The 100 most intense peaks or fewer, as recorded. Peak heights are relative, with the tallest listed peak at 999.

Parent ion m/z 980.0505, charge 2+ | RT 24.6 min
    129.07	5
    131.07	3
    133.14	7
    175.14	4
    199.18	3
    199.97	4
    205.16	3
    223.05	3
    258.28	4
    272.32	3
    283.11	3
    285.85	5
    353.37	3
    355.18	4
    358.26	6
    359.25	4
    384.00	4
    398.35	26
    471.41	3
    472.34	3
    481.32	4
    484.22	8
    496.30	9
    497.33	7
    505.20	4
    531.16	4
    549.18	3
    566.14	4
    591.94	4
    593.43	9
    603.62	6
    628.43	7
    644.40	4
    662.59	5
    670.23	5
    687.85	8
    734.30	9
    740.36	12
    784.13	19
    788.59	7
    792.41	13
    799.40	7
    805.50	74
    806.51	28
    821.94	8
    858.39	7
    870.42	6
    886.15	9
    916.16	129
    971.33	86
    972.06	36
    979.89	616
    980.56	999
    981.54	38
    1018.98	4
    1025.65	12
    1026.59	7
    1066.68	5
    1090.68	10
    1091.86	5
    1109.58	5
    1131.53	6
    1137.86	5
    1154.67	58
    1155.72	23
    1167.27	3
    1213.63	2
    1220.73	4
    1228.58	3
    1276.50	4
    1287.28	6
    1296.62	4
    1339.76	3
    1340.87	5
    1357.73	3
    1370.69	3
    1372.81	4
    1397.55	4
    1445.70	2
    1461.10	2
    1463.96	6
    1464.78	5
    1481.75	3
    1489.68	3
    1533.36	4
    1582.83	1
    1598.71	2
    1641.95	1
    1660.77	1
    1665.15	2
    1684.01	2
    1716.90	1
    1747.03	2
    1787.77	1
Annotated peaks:
p-H2O^2+ 971.33
b7 805.50
y9 1154.67
b7 iso1 806.51
y9 iso1 1155.72
y6 740.36
y8 1025.65
b9 1090.68
b4 496.30
y8 iso1 1026.59
b7-NH3 788.59
b9 iso1 1091.86
a6 662.59
y1-H2O 129.07
y3 359.25
a2 199.18
b11-NH3 1339.76
y12-H2O 1445.70
b13-H2O 1582.83
Match: IIIRGHDEREHPFLVK
How sure: fairly high, 90%
Next best: n/a
Calculated mass: 1958.0850 Da; Explained intensity: 14%; Backbone bonds with an ion: 6 of 15; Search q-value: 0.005; Order not shown by the fragments: I1-R4, G5-D7, H11-F13, L14-K16

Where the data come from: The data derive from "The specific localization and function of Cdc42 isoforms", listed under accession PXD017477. In terms of species, the sample is from Homo sapiens. The sample: strain: HEK; material: cell lysate; extract: GFP-Trap immunoprecipitation, on-bead trypsin/LysC digest; time: 2 days after transfection. Proteins were proteolysed with trypsin. Setup: Orbitrap Fusion, HCD. Fragments were measured at unit resolution, so match them within 0.5 m/z.